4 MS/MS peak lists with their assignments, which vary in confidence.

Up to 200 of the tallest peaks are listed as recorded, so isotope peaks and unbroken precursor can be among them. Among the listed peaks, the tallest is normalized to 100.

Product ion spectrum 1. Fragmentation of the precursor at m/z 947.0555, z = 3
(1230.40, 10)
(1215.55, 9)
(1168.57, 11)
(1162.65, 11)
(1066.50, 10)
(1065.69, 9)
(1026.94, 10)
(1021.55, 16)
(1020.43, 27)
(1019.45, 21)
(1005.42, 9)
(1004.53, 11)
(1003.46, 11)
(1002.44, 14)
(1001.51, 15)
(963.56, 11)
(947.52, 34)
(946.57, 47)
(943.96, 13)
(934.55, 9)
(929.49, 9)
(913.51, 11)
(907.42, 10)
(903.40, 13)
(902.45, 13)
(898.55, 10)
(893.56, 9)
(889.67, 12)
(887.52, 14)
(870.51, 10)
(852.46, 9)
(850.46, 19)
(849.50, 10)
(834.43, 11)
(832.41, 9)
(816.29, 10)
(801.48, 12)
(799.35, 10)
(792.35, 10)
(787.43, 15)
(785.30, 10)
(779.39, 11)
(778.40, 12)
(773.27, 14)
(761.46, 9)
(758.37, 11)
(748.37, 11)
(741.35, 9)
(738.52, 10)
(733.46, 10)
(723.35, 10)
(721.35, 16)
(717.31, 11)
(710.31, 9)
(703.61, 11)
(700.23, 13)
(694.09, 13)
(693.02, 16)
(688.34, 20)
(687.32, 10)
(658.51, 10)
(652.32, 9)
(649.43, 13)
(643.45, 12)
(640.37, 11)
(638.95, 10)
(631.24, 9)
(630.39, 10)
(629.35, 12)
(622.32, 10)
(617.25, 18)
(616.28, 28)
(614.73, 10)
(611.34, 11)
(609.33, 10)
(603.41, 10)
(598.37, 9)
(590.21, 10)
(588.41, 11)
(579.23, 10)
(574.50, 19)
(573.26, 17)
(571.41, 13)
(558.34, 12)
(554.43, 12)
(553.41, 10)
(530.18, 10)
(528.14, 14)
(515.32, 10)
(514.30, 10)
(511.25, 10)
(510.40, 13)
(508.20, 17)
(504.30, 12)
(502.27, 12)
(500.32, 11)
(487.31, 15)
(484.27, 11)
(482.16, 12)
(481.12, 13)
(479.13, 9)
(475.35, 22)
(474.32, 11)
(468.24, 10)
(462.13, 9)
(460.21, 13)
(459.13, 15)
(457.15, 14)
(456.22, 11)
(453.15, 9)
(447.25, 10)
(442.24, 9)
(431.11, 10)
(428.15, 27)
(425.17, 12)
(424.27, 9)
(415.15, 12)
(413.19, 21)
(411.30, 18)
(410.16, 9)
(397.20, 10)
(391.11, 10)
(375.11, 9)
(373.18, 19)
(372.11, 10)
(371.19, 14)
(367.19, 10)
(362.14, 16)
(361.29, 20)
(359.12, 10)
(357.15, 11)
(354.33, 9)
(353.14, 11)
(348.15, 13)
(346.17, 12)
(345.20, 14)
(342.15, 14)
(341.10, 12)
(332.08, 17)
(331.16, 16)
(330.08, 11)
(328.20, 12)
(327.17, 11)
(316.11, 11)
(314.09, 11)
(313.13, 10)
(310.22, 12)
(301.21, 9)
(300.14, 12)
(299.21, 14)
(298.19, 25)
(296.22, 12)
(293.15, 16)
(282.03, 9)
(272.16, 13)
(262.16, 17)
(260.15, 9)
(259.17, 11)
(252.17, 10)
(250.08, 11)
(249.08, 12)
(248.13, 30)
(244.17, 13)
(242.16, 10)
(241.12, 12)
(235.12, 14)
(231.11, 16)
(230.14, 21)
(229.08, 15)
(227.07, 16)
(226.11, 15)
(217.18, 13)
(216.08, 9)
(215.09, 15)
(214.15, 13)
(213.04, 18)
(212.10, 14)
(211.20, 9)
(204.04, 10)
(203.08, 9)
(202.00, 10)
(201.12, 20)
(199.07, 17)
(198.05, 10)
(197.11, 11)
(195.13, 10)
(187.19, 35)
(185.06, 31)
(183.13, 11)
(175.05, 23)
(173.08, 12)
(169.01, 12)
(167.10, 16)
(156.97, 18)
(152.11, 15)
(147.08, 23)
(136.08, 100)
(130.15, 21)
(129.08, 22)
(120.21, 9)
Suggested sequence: DVM[+15.9949]SDETNNEETES[+79.9663]PSQEFVNITK (toss-up); else DVM[+15.9949]SDETNNEETESPS[+79.9663]QEFVNITK (long shot)
Positional isomers that this scan does not fully resolve.
Fragment matches, assuming the first:
147.08	y1+
187.19	a2+
197.11	b2-H2O+
215.09	b2+
248.13	y2+
361.29	y3+
475.35	y4+
850.46	y7+
1162.65	y10+

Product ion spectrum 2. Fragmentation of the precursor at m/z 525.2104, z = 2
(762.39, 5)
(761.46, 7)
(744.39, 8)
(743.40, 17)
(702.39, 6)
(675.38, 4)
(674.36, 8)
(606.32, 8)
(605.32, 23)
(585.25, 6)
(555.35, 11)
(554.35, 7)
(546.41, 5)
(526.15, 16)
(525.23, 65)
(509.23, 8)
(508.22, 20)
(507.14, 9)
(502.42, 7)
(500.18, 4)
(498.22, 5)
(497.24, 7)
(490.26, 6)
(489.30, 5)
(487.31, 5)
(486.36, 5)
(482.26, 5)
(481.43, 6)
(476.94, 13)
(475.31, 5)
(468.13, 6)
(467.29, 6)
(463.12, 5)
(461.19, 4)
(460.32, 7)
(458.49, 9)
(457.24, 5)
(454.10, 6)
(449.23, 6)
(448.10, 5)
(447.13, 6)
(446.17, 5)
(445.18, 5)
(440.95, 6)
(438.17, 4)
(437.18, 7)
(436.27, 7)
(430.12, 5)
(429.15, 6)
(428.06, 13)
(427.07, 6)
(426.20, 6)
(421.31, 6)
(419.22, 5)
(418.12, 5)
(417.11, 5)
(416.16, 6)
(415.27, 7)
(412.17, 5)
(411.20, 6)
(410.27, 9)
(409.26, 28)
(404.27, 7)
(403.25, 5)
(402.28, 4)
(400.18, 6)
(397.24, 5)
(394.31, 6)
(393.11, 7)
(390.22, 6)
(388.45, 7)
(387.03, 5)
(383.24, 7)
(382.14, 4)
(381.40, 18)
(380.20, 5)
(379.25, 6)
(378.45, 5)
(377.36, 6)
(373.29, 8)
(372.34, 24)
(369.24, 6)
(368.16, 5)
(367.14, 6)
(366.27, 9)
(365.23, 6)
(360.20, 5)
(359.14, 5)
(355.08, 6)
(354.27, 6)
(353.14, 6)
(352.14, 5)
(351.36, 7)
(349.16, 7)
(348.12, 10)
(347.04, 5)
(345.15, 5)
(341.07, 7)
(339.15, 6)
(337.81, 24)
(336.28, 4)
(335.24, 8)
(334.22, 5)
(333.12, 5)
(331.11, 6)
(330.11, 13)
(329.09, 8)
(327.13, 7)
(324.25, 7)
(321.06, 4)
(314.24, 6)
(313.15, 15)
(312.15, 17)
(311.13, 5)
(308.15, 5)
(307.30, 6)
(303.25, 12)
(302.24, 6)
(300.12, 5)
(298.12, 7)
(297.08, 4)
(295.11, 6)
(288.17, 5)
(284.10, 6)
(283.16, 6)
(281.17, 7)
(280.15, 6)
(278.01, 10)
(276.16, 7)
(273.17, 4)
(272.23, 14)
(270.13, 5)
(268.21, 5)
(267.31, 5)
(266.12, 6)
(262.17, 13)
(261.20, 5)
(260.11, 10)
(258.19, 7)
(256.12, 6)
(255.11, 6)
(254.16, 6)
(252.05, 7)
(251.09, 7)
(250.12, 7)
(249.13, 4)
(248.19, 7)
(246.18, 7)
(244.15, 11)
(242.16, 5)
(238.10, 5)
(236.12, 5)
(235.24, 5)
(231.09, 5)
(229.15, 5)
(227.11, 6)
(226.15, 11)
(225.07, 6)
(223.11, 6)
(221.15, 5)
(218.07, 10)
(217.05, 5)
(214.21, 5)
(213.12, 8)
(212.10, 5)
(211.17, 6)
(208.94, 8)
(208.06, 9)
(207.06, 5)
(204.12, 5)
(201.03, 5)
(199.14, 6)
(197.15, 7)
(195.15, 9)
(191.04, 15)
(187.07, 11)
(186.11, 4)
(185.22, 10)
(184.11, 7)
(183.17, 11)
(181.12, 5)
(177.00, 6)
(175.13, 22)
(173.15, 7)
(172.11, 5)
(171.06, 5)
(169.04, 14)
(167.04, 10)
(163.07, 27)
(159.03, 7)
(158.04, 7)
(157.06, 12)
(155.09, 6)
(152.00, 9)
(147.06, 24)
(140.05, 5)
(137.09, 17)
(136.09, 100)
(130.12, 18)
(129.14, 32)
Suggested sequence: SCSS[+79.9663]PVFSR (very likely)
Species: Mus musculus
Fragment matches:
157.06	y1-H2O+
163.07	a2+
175.13	y1+
191.04	b2+
244.15	y2-H2O+
250.12	a3+
260.11	b3-H2O+
262.17	y2+
278.01	b3+
303.25	y5++
409.26	y3+
410.27	y3+ M+1
508.22	y4+
509.23	y4+ M+1
605.32	y5+
606.32	y5+ M+1
674.36	y6-H3PO4+
675.38	y6-H3PO4+ M+1

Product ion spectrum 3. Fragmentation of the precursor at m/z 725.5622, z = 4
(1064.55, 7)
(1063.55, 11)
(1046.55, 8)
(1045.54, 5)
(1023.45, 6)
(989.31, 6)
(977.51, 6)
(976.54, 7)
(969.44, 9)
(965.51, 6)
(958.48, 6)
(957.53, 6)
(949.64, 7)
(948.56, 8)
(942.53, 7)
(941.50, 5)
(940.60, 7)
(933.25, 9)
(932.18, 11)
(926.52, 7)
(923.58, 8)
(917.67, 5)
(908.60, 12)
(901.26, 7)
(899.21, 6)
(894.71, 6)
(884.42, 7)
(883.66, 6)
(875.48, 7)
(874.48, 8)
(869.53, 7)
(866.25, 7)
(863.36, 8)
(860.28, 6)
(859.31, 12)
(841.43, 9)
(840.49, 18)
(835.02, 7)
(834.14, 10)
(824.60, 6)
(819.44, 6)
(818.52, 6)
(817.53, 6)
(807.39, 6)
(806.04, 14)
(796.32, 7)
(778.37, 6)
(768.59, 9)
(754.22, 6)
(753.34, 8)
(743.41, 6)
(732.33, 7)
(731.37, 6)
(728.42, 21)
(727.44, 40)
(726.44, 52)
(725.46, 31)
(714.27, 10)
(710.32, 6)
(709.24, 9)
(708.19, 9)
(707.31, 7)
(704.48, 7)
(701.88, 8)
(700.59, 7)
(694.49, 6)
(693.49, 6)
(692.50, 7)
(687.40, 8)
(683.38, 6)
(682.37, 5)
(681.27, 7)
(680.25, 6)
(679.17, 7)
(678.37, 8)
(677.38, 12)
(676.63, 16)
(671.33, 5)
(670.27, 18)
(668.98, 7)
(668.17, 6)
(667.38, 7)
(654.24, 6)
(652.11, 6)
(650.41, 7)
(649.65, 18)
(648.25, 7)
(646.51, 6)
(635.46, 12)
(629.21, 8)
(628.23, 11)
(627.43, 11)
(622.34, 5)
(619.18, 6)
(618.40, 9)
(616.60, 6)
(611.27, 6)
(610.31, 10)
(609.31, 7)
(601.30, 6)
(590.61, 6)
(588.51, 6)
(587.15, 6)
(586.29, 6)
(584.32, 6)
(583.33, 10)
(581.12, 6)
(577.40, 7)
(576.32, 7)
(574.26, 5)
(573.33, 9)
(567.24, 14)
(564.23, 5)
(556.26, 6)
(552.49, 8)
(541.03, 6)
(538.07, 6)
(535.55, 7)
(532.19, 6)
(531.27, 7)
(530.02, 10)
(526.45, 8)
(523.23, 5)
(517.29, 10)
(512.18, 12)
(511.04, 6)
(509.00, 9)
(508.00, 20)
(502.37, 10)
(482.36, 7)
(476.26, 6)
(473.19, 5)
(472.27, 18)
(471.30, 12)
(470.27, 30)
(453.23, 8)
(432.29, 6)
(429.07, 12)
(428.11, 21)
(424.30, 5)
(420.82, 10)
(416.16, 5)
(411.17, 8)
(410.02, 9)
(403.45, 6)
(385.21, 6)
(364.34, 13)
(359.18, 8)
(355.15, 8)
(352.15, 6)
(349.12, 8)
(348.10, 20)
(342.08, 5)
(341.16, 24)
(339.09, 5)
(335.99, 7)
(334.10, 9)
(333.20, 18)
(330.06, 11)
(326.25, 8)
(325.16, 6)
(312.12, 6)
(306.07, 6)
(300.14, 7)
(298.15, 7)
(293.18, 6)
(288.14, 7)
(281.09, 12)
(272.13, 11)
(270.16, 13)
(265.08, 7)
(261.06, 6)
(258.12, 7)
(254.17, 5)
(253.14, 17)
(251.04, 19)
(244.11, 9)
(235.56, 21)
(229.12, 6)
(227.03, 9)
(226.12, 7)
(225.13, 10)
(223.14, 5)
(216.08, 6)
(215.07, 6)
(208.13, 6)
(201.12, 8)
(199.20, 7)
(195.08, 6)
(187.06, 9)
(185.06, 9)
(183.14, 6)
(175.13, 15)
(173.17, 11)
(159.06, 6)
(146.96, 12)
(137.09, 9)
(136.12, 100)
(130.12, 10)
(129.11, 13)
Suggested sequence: LRPYFEGLSHS[+79.9663]S[+79.9663]S[+79.9663]QTEIGSIHSAR (long shot); else LRPYFEGLSHS[+79.9663]SS[+79.9663]QT[+79.9663]EIGSIHSAR (long shot); else LRPYFEGLSHS[+79.9663]S[+79.9663]SQT[+79.9663]EIGSIHSAR (long shot); else LRPYFEGLSHSS[+79.9663]S[+79.9663]QT[+79.9663]EIGSIHSAR (long shot)
Positional isomers that this scan does not fully resolve.
Fragment matches, assuming the first:
136.12	imm(Y)
175.13	y1+
253.14	b2-NH3+
270.16	b2+
333.20	y3+
364.34	y7++
470.27	y4+
471.30	y4+ M+1
502.37	a4+
583.33	y5+
635.46	b11-H3PO4++
670.27	y6+
671.33	y6+ M+1
840.49	y8+
841.43	y8+ M+1
969.44	y9+
976.54	b8+
1046.55	b9-NH3+
1063.55	b9+
1064.55	b9+ M+1

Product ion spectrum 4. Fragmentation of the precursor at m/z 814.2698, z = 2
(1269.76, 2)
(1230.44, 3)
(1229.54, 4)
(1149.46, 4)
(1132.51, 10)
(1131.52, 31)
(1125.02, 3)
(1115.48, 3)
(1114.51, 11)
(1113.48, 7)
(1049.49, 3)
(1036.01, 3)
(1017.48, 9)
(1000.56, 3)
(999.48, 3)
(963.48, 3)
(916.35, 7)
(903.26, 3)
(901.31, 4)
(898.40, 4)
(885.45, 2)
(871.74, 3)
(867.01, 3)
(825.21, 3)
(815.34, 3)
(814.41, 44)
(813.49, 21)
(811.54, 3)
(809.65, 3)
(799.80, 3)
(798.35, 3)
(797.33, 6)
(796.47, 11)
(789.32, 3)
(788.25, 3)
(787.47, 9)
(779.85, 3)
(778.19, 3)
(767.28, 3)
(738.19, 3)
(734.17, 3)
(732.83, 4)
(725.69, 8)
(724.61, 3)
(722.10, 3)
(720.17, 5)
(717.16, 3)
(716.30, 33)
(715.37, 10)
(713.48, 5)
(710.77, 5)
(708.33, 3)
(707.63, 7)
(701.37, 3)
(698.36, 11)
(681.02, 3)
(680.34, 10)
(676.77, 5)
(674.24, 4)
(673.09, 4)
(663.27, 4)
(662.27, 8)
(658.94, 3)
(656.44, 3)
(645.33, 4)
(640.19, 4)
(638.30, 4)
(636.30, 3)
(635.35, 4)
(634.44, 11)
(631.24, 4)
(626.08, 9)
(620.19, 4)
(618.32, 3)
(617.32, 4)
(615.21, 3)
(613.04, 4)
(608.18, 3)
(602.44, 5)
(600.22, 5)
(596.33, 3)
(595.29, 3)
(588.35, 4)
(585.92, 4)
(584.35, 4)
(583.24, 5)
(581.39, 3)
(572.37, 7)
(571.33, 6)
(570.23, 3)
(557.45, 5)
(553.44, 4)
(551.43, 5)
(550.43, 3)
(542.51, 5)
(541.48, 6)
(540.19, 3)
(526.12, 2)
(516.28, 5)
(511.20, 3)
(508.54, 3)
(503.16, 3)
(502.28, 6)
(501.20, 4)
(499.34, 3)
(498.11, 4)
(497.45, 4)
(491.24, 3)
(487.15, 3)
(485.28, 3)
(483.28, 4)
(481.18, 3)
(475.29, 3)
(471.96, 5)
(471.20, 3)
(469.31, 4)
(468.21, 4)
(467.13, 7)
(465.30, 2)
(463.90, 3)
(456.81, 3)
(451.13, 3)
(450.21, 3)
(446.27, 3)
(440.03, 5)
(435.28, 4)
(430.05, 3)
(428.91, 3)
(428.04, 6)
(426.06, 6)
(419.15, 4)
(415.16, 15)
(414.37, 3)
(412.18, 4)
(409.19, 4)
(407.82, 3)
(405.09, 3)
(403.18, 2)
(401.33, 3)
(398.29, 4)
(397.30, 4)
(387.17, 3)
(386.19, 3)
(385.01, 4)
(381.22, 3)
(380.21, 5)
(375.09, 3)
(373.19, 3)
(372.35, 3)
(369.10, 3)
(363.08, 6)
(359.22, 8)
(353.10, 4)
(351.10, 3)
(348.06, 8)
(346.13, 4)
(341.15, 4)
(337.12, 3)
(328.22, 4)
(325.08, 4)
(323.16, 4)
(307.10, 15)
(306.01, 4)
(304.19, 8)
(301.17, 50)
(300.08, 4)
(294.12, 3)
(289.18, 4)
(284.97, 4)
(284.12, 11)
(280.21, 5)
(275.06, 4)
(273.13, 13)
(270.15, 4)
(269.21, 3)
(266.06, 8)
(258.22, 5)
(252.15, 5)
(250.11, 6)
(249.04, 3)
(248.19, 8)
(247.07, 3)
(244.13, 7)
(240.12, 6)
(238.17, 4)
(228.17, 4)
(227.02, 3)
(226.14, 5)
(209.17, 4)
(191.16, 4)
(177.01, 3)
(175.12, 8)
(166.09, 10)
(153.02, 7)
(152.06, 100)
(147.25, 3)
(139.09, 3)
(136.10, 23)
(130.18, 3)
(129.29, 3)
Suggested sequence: YHNTESES[+79.9663]S[+79.9663]EER (toss-up); else YHNTES[+79.9663]ESS[+79.9663]EER (long shot); else YHNT[+79.9663]ESESS[+79.9663]EER (long shot)
Positional isomers that this scan does not fully resolve.
Species: Mus musculus
Fragment matches, assuming the first:
175.12	y1+
273.13	a2+
284.12	b2-NH3+
301.17	b2+
304.19	y2+
415.16	b3+
502.28	y4-H3PO4+
516.28	b4+
600.22	y4+
645.33	b5+
715.37	b6-NH3+
767.28	y5+
1229.54	y10-H3PO4+
1230.44	y10-H3PO4+ M+1

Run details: Biological source: Mus musculus. Instrument = Orbitrap Fusion Lumos. Fragment tolerance: 0.5 m/z.